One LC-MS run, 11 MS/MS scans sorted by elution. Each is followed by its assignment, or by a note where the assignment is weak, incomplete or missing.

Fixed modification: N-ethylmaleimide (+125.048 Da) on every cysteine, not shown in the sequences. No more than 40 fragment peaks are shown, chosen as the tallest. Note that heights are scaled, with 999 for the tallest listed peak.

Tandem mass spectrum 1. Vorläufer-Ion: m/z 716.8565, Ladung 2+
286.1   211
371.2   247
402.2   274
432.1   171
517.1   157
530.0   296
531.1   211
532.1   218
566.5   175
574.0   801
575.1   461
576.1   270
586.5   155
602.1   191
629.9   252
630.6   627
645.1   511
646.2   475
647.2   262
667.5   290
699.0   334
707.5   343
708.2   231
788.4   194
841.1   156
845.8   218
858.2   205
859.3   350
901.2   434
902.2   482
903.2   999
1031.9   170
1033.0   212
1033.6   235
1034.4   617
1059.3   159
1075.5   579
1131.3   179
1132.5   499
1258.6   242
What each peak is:
  574.0 y5
  630.6 y12 2+
  645.1 y6
  901.2 y9
  707.5 precursor-NH3 2+
  530.0 b5
  402.2 y3
  371.2 a4
  286.1 b3
  517.1 y4
Sequence: IGDIMGQAAGDQVR isolated at M+2 [80%] or IGDIMGQ[Deamidated]AAGDQVR isolated at M+1 [20%]

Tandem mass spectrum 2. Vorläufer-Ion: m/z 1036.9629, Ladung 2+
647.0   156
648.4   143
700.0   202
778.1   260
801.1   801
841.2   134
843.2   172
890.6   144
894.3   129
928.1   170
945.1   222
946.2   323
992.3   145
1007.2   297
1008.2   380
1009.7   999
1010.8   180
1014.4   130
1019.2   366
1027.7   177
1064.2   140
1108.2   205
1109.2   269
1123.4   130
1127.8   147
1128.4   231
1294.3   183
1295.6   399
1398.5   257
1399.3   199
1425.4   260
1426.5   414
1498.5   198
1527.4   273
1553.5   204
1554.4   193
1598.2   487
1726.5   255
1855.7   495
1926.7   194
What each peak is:
  801.1 y13 2+
  1109.2 y9-H2O
  1425.4 b11
  778.1 y7
  1398.5 y11
  945.1 b8
  1108.2 b9
  700.0 y11 2+
  1399.3 y11 isotope
  1498.5 a12
  1294.3 b10
Sequence: VWADSDRDYWMTAQEAK isolated at M+1 [98%]

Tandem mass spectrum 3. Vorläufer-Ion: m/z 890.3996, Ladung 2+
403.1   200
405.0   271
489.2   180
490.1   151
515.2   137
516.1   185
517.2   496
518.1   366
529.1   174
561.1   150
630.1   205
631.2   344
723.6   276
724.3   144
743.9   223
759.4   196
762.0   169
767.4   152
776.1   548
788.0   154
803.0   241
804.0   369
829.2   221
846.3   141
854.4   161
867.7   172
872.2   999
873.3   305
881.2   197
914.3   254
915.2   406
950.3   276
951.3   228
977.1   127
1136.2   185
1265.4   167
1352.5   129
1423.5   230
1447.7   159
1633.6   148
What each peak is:
  776.1 y14 2+
  950.3 y8
  803.0 y7
  1423.5 y13
  881.2 precursor-H2O 2+
  759.4 b7
  1136.2 y10
  1265.4 y11
  767.4 y14-H2O 2+
  1633.6 b15
  515.2 b5
  1352.5 y12
  977.1 b9
Sequence: DIQASEN[Deamidated]AFGSDYSFK [45%] or anything else [55%]

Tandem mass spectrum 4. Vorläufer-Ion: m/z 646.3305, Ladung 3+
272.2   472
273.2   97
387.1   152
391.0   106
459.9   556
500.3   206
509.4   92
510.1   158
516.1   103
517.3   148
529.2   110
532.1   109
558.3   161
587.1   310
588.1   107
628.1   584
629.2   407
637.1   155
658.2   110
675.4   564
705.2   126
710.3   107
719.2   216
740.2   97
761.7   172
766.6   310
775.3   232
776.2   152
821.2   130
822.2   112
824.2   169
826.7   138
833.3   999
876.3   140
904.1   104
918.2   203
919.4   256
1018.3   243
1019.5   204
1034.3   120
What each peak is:
  833.3 b14 2+
  628.1 b5
  675.4 b11 2+
  459.9 y8 2+
  272.2 y2
  587.1 y5
  1018.3 b8
  775.3 b6 or b13 2+
  719.2 b12 2+
  500.3 y4
  918.2 y8
  558.3 b9 2+
  510.1 b8 2+
  387.1 y3
  517.3 y9 2+
  821.2 y7
  658.2 y6
  529.2 b4
  588.1 y5 isotope
Sequence: RMQIVFQDPYASLDPR isolated at M+1 [99%]

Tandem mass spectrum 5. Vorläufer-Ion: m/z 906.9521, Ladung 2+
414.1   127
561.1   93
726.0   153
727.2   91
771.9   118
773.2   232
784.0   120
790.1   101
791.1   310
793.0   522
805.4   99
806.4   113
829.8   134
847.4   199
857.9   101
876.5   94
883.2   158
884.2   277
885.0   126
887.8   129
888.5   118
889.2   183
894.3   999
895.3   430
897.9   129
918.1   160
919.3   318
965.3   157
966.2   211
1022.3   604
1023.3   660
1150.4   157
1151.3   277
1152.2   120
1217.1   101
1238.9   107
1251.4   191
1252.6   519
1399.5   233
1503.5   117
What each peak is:
  894.3 y8
  1022.3 y10
  793.0 y14 2+
  895.3 y8 isotope
  773.2 b6-NH3
  847.4 b7
  1251.4 y12
  918.1 b8
  965.3 y9
  1150.4 y11
  726.0 y6
  414.1 b3
  790.1 b6
  561.1 b4
  727.2 y6 isotope
Sequence: INWFTQGAPASDTLYK isolated at M+1 [99%]

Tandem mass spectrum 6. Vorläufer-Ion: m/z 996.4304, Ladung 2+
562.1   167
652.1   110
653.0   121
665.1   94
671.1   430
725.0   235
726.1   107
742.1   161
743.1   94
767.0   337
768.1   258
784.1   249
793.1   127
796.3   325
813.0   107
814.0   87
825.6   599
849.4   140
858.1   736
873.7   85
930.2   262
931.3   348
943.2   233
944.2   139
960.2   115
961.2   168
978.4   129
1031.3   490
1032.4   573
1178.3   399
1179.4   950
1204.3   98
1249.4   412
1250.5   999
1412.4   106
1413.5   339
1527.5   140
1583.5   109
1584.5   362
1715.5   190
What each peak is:
  1250.5 y10
  1179.4 y9
  858.1 y14 2+
  1032.4 y8
  1584.5 y13
  931.3 y7
  1413.5 y11
  796.3 b7-NH3
  725.0 b6-NH3
  943.2 b8-NH3
  1715.5 y14
  562.1 b5-NH3
  742.1 b6
  849.4 y14-H2O 2+
  1527.5 y12
  944.2 b8-NH3 isotope
  793.1 y13 2+
  653.0 y5
  960.2 b8
  1583.5 b13
  726.1 b6-NH3 isotope
  813.0 b7
  743.1 b6 isotope
Sequence: YLMGNYAFTYDEDFN[Deamidated]K [65%] or YLMGNYAFTYDEDFNK isolated at M+1 [20%]

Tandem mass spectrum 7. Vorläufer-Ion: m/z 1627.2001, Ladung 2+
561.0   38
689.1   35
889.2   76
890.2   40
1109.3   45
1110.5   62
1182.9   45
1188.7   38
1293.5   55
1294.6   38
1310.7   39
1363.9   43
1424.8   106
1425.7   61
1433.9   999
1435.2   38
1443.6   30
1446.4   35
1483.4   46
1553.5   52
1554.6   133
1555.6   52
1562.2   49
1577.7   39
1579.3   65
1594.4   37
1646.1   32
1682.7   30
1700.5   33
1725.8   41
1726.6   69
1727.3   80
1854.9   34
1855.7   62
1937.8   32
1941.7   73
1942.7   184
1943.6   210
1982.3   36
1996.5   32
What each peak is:
  1433.9 y25 2+
  1424.8 y25-H2O 2+ or y25-NH3 2+
  889.2 y8
  1941.7 y17
  1293.5 b12-H2O
  1553.5 y13
  1109.3 y10
  890.2 y8 isotope
  561.0 y5
  689.1 y6
  1996.5 b18-H2O
  1682.7 b16-NH3
Sequence: GETVPYGTDYN[Deamidated]ISEGDSCEGYTVQALDSR isolated at M+1 [40%] or GETVPYGTDYNISEGDSCEGYTVQ[Deamidated]ALDSR isolated at M+1 [35%] or GETVPYGTDYNISEGDSCEGYTVQALDSR isolated at M+2 [15%]

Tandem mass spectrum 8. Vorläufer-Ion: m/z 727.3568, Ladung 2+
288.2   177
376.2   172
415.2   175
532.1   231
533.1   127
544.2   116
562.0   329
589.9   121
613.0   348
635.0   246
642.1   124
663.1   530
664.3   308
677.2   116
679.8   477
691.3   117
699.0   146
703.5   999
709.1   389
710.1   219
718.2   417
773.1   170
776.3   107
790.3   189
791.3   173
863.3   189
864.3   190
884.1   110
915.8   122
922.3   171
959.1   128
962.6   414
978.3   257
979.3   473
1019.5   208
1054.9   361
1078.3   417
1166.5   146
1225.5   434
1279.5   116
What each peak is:
  663.1 y5
  718.2 precursor-H2O 2+
  613.0 y10 2+
  978.3 y8
  532.1 y4
  790.3 b7
  863.3 y7
  288.2 y2
  376.2 b3
  589.9 b5
  677.2 b6
  776.3 y6
Sequence: VEFVDSIMEDIR isolated at M+1 [99%]

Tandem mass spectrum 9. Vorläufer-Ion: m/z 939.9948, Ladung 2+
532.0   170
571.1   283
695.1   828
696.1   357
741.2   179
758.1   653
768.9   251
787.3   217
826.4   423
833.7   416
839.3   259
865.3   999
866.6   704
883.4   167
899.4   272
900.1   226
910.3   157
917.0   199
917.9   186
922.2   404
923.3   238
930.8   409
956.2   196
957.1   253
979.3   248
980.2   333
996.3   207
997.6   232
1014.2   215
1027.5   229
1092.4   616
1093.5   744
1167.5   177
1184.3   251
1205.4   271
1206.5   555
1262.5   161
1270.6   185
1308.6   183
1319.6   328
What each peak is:
  865.3 y7
  695.1 y5
  1092.4 y9
  826.4 y14 2+
  696.1 y5 isotope
  1205.4 y10
  996.3 b9-NH3
  532.0 y4
  883.4 b8-NH3 or y15 2+
Sequence: LLSNNMINLGIYEEVR isolated at M+1 [55%] or LLSNN[Deamidated]MINLGIYEEVR [20%] or LLSN[Deamidated]NMINLGIYEEVR [15%] or LLSNNMIN[Deamidated]LGIYEEVR [5%]

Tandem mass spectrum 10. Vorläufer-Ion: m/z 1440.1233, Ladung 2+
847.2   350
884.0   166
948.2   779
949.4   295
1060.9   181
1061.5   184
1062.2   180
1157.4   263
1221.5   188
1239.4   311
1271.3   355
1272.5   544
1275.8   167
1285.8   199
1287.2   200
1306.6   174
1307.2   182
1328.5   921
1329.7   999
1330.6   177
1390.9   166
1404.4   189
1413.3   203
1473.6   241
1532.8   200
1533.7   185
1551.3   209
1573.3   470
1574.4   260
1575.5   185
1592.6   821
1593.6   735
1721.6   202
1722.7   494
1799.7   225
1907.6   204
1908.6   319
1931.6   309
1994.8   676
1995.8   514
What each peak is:
  1328.5 y12
  1592.6 y14
  948.2 y8
  1593.6 y14 isotope
  1994.8 y17
  1995.8 y17 isotope
  1271.3 y11
  847.2 y7
  949.4 y8 isotope
  1157.4 b9 or y10-NH3
  1799.7 b15-H2O
  1907.6 y16
  1721.6 y15
  1061.5 y9
  1062.2 y18 2+
  884.0 b7
Sequence: YESEDMESWEYTGPLLTEEEDGIR isolated at M+1 [90%]

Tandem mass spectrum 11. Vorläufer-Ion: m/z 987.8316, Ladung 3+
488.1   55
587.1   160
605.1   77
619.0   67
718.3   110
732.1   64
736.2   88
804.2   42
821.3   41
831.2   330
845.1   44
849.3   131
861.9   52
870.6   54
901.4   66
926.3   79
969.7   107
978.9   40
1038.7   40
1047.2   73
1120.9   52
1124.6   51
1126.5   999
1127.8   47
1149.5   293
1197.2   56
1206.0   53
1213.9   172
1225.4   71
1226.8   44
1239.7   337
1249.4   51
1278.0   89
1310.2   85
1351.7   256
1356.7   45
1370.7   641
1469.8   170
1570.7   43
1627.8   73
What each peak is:
  1149.5 y21 2+
  1351.7 b25 2+ or y25 2+
  1213.9 y22 2+
  718.3 y13-H2O 2+
  1278.0 y24 2+
  1124.6 y10
  1226.8 b23 2+
  1038.7 y19-H2O 2+
Sequence: QMFGAEGFEIVAIN[Deamidated]DLTSPDMLAHLLK [85%] or anything else [15%]

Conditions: Proteolysis was carried out with trypsin. MS2 spectra: CID, acquired on Orbitrap Fusion Lumos. Low-resolution MS/MS; allow 0.5 m/z on fragment masses.